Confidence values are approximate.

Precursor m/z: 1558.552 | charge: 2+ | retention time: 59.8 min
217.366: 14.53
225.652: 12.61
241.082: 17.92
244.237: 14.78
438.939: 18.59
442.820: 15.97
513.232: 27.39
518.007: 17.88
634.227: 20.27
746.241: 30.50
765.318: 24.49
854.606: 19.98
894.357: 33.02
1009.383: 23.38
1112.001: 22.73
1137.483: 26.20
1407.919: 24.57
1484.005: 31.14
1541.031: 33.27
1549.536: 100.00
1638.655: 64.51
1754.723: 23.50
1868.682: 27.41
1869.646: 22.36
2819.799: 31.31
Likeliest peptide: EGGDEEEEEEDDDAGEEDKDEHDHDEL [90%]
Formula: C120H170N32O66 | Matched intensity: 56% | Species: Mytilus edulis | Observed mass: 3115.089 Da | Order not fixed by the main ion series: E1-E7, E8-D11, A14-D18, H22-D23, H24-L27
Ions assigned:
1549.54  prec-18^2
1638.66  y14
894.36  y7
1484.01  b26-18^2
746.24  b7
1868.68  y16
513.23  y4
1137.48  y9
765.32  y6
1009.38  y8

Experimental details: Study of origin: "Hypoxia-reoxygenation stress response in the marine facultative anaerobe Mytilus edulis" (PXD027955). Species of origin: Mytilus edulis. Experimental condition: material: digestive gland mitochondria; extract: phosphoprotein enrichment; treatment: normoxic control. Cleaved with trypsin. MS used: Q Exactive.